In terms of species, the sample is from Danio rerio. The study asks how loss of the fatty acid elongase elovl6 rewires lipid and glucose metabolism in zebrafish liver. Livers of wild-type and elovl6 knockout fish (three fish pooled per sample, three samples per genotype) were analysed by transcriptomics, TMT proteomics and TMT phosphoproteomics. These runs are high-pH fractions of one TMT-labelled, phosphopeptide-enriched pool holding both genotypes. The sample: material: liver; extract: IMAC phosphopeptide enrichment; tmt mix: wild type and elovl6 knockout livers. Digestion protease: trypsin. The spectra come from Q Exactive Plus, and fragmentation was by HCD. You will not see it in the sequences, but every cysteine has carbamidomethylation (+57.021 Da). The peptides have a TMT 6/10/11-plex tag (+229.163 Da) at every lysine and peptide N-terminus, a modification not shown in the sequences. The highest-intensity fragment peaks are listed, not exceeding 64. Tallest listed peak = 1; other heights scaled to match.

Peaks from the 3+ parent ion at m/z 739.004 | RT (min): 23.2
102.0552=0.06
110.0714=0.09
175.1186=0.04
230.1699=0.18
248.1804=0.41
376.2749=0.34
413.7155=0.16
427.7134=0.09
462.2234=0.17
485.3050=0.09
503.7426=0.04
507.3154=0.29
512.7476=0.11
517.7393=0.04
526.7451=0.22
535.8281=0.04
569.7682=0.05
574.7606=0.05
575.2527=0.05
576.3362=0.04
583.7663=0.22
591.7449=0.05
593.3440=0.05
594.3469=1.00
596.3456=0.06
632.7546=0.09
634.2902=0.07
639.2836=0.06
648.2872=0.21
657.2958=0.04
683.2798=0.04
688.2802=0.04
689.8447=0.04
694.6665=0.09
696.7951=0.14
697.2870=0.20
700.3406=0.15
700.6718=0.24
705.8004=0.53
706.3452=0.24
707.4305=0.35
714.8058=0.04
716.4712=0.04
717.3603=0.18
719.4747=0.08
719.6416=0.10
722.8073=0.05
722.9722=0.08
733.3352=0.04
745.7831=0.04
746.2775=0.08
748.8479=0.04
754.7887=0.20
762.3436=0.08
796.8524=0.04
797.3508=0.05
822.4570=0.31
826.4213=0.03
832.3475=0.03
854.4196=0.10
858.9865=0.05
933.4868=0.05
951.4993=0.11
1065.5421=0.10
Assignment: LDSGDHS[Phospho]ENEDISMK
Assignment confidence: 99%
Modified residues: phosphorylation on S7
Formula: C82[13C]8H146N21[15N]2O37PS
Calculated mass: 2213.9917 Da
Bond coverage: 9 of 14
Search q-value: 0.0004
Organism: Danio rerio
Order not shown by the fragments: L1-D5, S7-E8
Peak labels:
102.0552=0.06 (E immonium)
110.0714=0.09 (H immonium)
175.1186=0.04 (?)
230.1699=0.18 (cleaved tag)
248.1804=0.41 (?)
376.2749=0.34 (y1)
413.7155=0.16 (?)
427.7134=0.09 (b6^2)
462.2234=0.17 (b7-98^2)
485.3050=0.09 (?)
503.7426=0.04 (?)
507.3154=0.29 (y2)
512.7476=0.11 (?)
517.7393=0.04 (?)
526.7451=0.22 (b8-98^2)
535.8281=0.04 (?)
569.7682=0.05 (?)
574.7606=0.05 (?)
575.2527=0.05 (?)
576.3362=0.04 (y3-18)
583.7663=0.22 (b9-98^2)
591.7449=0.05 (?)
593.3440=0.05 (?)
594.3469=1.00 (y3)
596.3456=0.06 (?)
632.7546=0.09 (b9^2)
634.2902=0.07 (?)
639.2836=0.06 (?)
648.2872=0.21 (b10-98^2)
657.2958=0.04 (?)
683.2798=0.04 (?)
688.2802=0.04 (?)
689.8447=0.04 (?)
694.6665=0.09 (?)
696.7951=0.14 (?)
697.2870=0.20 (?)
700.3406=0.15 (?)
700.6718=0.24 (?)
705.8004=0.53 (b11-98^2)
706.3452=0.24 (prec-98^3)
707.4305=0.35 (y4)
714.8058=0.04 (?)
716.4712=0.04 (?)
717.3603=0.18 (b5)
719.4747=0.08 (?)
719.6416=0.10 (?)
722.8073=0.05 (?)
722.9722=0.08 (?)
733.3352=0.04 (?)
745.7831=0.04 (b11-18^2)
746.2775=0.08 (b11-17^2)
748.8479=0.04 (?)
754.7887=0.20 (b11^2)
762.3436=0.08 (b12-98^2)
796.8524=0.04 (?)
797.3508=0.05 (?)
822.4570=0.31 (y5)
826.4213=0.03 (a6)
832.3475=0.03 (?)
854.4196=0.10 (b6)
858.9865=0.05 (?)
933.4868=0.05 (y6-18)
951.4993=0.11 (y6)
1065.5421=0.10 (y7)